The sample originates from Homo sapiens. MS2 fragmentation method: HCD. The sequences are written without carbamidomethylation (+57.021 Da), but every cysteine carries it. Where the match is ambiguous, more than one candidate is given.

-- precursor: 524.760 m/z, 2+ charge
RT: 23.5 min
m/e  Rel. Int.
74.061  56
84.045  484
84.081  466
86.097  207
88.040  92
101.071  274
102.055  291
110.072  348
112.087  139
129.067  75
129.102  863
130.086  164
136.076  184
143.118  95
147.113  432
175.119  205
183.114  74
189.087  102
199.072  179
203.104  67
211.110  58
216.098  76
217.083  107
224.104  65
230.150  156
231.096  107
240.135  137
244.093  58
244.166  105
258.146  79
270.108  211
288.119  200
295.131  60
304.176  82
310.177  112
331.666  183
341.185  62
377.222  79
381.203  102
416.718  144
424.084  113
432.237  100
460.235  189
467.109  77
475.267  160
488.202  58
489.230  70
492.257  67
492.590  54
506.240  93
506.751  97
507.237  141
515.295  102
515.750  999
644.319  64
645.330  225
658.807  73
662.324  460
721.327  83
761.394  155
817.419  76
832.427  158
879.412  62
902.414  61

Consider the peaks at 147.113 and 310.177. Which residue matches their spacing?
Between the peaks lies a gap of 163.064, matching tyrosine (Y), for which the residue mass is 163.063.

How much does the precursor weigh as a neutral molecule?
Take the m/z, subtract 1.00728, multiply what remains by 2, and you get 1047.505 Da.

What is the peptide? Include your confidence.
ESAVHSQYK
Probability correct: 99%

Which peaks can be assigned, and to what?
precursor-H2O++ 515.750, y1-H2O 129.102, imm(E-H2O) 84.045, imm(K-NH3) 84.081, y5 662.324, y1 147.113, imm(H) 110.072, a1 102.055, imm(Q) 101.071, b3-H2O 270.108, b3 288.119, y8++ 460.235, imm(Y) 136.076, y5++ 331.666, b2-H2O 199.072, y1-NH3 130.086, y7 832.427, y6 761.394, y7++ 416.718, int(SAV-H2O) 240.135, y2 310.177, b2 217.083, a2 189.087, y6++ 381.203, b5-H2O 506.240, b7-H2O 721.327, int(SAV) 258.146, int(SQ) 216.098, y5-H2O 644.319